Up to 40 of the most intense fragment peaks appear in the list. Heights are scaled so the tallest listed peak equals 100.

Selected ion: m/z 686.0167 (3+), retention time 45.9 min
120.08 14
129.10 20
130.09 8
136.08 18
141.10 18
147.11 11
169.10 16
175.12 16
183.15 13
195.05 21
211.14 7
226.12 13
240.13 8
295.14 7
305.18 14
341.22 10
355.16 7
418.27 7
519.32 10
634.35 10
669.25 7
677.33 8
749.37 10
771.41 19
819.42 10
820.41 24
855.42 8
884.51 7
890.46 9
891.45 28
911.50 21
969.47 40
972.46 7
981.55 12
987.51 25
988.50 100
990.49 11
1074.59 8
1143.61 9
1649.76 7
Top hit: LPN(deam)TLSGGGGNVPAADN(deam)TLGTK - 60%; else LPNTLSGGGGN(deam)VPAADN(deam)TLGTK - 25%; else LPNTLSGGGGNVPAADN(deam)TLGTK at M+1 - 5%
Protein match: IPTL-CTERM protein sorting domain-containing protein (MELA_00855, A0A564ZIL9)
Ion assignments under the best match: 147.11 = y1, 305.18 = y3, 418.27 = y4, 519.32 = y5, 634.35 = y6, 749.37 = y7, 820.41 = y8, 891.45 = y9, 988.50 = y10, 211.14 = b2, 855.42 = b10, 969.47 = b11, 129.10 = y1-18, 130.09 = y1-17, 183.15 = a2, 141.10 = int(PA-28), 169.10 = int(PA), 240.13 = int(PAA), 355.16 = int(PAAD)

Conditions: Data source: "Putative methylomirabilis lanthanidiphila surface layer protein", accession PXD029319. Derived from Candidatus Methylomirabilis lanthanidiphila. Digest: trypsin. Mass spectrometer: Q Exactive.